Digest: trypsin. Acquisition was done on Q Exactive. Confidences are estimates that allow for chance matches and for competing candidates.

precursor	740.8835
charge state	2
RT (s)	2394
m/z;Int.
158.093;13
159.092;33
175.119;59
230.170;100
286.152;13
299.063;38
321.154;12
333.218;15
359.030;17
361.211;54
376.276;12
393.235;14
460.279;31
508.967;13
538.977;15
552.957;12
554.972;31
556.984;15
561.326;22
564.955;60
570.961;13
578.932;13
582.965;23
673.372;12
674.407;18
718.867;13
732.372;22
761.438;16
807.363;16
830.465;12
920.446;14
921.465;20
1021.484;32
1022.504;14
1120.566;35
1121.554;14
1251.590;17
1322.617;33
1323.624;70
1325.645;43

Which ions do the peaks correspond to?
175.119 (y(1)), 807.363 (y(7)), 920.446 (y(8)), 1021.484 (y(9)), 1120.566 (y(10)), 361.211 (b(1)), 460.279 (b(2)), 561.326 (b(3)), 674.407 (b(4)), 761.438 (b(5)), 921.465 (b(6)), 158.093 (y(1)-17), 286.152 (y(3)-17), 333.218 (a(1)), 732.372 (precursor-17^2+), 159.092 (Imm-W), 230.170 (intact tag)

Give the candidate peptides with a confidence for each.
[TMT6plex]-MVTISC[Carbamidomethyl]WAGAR (almost certain)

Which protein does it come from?
Intercellular adhesion molecule 5 (Icam5, Q60625), residues 339 to 349.

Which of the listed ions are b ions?
b1, b2, b3, b4, b5 and b6.

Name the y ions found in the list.
y1, y7, y8, y9 and y10.